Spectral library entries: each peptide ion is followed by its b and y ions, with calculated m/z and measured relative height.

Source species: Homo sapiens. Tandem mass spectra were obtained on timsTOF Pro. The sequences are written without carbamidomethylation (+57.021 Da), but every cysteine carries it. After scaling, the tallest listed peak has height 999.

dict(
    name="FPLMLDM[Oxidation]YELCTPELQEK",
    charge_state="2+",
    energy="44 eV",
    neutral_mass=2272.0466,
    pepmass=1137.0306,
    productMz=[404.214, 489.253, 602.337, 717.364, 743.393, 844.441, 864.399, 1027.463, 1117.556, 1246.598, 1429.620],
    rel_int=[999, 810, 482, 758, 637, 379, 198, 190, 784, 542, 431],
    annotation=["y3+", "b4+", "b5+", "b6+", "y6+", "y7+", "b7+", "b8+", "y9+", "y10+", "b11+"]
)

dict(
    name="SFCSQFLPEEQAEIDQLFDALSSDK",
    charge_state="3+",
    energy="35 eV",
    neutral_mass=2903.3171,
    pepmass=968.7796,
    productMz=[395.138, 436.204, 549.288, 610.229, 620.325, 735.352, 757.297, 870.381, 1017.979, 1225.519, 1351.674, 1551.754, 1553.658],
    rel_int=[985, 459, 459, 601, 358, 621, 830, 999, 756, 155, 614, 135, 257],
    annotation=["b3+", "y4+", "y5+", "b5+", "y6+", "y7+", "b6+", "b7+", "y18++", "b10+", "y12+", "y14+", "b13+"]
)

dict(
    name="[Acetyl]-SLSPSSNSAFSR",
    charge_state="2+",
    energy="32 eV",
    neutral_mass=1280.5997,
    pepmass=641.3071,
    productMz=[409.219, 480.257, 567.289, 601.283, 715.326, 802.358, 855.396, 873.395, 1107.495],
    rel_int=[242, 639, 886, 623, 469, 530, 582, 999, 216],
    annotation=["y3+", "y4+", "y5+", "b6+", "b7+", "b8+", "y8+", "b9+", "b11+"]
)

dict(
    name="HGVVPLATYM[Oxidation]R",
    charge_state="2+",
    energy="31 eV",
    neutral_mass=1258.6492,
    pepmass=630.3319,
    productMz=[195.088, 294.156, 322.154, 393.224, 485.218, 490.277, 586.265, 603.361, 657.302, 674.398, 770.387, 775.446, 867.439, 938.509, 966.508, 1065.576, 1085.545, 1122.598],
    rel_int=[227, 425, 216, 958, 102, 178, 243, 197, 165, 320, 173, 80, 999, 317, 358, 174, 123, 142],
    annotation=["b2+", "b3+", "y2+", "b4+", "y3+", "b5+", "y4+", "b6+", "y5+", "b7+", "y6+", "b8+", "y7+", "b9+", "y8+", "y9+", "b10+", "y10+"]
)

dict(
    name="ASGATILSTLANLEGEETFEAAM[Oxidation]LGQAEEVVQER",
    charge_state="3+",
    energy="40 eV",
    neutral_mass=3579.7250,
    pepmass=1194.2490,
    productMz=[304.162, 388.183, 432.220, 501.267, 531.289, 614.351, 629.325, 630.357, 701.383, 738.362, 759.400, 773.880, 802.430, 838.401, 888.442, 911.936, 915.515, 959.479, 986.552, 1087.538, 1120.013, 1144.559, 1184.534, 1213.679, 1241.076, 1257.643, 1298.098, 1342.721, 1404.679],
    rel_int=[373, 469, 999, 291, 229, 344, 440, 229, 330, 311, 492, 531, 215, 449, 306, 349, 349, 253, 296, 315, 387, 344, 253, 368, 153, 163, 382, 86, 100],
    annotation=["y2+", "b5+", "y3+", "b6+", "y4+", "b7+", "y11++", "y5+", "b8+", "y13++", "y6+", "y14++", "b9+", "y15++", "y7+", "y16++", "b10+", "y8+", "b11+", "y9+", "y20++", "y10+", "y21++", "b13+", "y22++", "y11+", "y23++", "b14+", "y12+"]
)

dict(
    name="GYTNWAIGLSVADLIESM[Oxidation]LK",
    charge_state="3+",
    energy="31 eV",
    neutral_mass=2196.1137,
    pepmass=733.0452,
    productMz=[407.232, 436.183, 494.264, 518.273, 622.262, 623.307, 667.865, 693.299, 736.391, 806.383, 849.475, 863.405, 881.476, 964.502, 976.489, 1035.539, 1063.521, 1134.608, 1221.640],
    rel_int=[390, 423, 635, 675, 324, 999, 529, 522, 681, 840, 397, 172, 800, 780, 496, 232, 377, 490, 589],
    annotation=["y3+", "b4+", "y4+", "y9++", "b5+", "y5+", "y12++", "b6+", "y6+", "b7+", "y7+", "b8+", "y16++", "y8+", "b9+", "y9+", "b10+", "y10+", "y11+"]
)

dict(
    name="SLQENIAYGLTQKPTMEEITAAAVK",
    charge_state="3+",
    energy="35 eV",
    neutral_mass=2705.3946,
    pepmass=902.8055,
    productMz=[458.225, 459.293, 560.340, 572.267, 685.352, 756.389, 809.429, 865.971, 894.482, 919.452, 976.014, 976.473, 1011.532, 1017.496, 1068.074, 1190.605, 1253.646],
    rel_int=[999, 408, 314, 802, 678, 751, 685, 853, 759, 467, 759, 226, 284, 467, 365, 635, 671],
    annotation=["b4+", "y5+", "y6+", "b5+", "b6+", "b7+", "y15++", "y16++", "y17++", "b8+", "y18++", "b9+", "y19++", "b18++", "y20++", "b11+", "y23++"]
)

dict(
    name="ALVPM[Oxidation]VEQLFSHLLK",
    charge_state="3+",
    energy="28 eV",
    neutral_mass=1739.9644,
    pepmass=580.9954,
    productMz=[510.340, 597.372, 680.868, 729.395, 744.440, 778.929, 857.524],
    rel_int=[89, 788, 999, 991, 747, 950, 544],
    annotation=["y4+", "y5+", "y11++", "y12++", "y6+", "y13++", "y7+"]
)

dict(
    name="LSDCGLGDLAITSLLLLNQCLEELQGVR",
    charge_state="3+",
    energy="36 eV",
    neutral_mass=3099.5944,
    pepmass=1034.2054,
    productMz=[274.187, 331.209, 459.267, 476.181, 533.202, 572.352, 616.309, 646.286, 673.330, 701.394, 830.437, 899.498, 931.419, 943.521, 1002.456, 1085.599, 1115.540, 1416.704],
    rel_int=[836, 938, 598, 340, 517, 523, 890, 401, 727, 999, 639, 313, 61, 238, 489, 279, 353, 156],
    annotation=["y2+", "y3+", "y4+", "b4+", "b5+", "y5+", "y10++", "b6+", "y11++", "y6+", "y7+", "y15++", "b9+", "y8+", "b10+", "y19++", "b11+", "b14+"]
)

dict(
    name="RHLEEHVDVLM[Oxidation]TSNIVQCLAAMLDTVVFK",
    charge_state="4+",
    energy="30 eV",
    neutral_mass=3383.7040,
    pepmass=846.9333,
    productMz=[294.181, 393.250, 476.762, 688.343, 708.393, 821.477, 839.404, 945.481, 952.517, 1023.554, 1094.591, 1217.104],
    rel_int=[656, 583, 860, 591, 510, 649, 649, 445, 430, 999, 510, 270],
    annotation=["y2+", "y3+", "y8++", "b11++", "y6+", "y7+", "b14++", "b16++", "y8+", "y9+", "y10+", "b21++"]
)

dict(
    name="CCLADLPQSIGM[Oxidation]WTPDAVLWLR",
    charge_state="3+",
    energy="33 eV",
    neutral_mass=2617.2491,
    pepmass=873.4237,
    productMz=[288.203, 436.753, 474.282, 587.366, 620.217, 686.435, 757.472, 872.499, 1149.601, 1158.528],
    rel_int=[549, 134, 999, 391, 216, 345, 865, 485, 356, 707],
    annotation=["y2+", "y7++", "y3+", "y4+", "b5+", "y5+", "y6+", "y7+", "y20++", "b10+"]
)

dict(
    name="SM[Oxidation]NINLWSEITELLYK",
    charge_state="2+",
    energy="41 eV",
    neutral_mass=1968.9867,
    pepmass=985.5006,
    productMz=[235.075, 310.176, 349.118, 423.260, 462.202, 536.344, 576.245, 665.387, 689.329, 766.435, 875.408, 879.519, 962.440, 1008.561, 1095.593, 1281.672, 1394.757, 1434.657, 1508.800, 1660.825],
    rel_int=[446, 472, 607, 655, 797, 594, 729, 520, 999, 88, 520, 688, 533, 486, 283, 621, 74, 223, 587, 594],
    annotation=["b2+", "y2+", "b3+", "y3+", "b4+", "y4+", "b5+", "y5+", "b6+", "y6+", "b7+", "y7+", "b8+", "y8+", "y9+", "y10+", "y11+", "b12+", "y12+", "b14+"]
)

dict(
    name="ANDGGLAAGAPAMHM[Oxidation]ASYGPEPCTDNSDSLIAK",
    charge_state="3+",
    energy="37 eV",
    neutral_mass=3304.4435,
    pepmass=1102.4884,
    productMz=[528.241, 599.278, 660.809, 670.315, 773.856, 851.869, 993.428, 1320.610],
    rel_int=[350, 999, 363, 611, 484, 700, 649, 70],
    annotation=["b6+", "b7+", "y12++", "b8+", "y14++", "b18++", "b21++", "y12+"]
)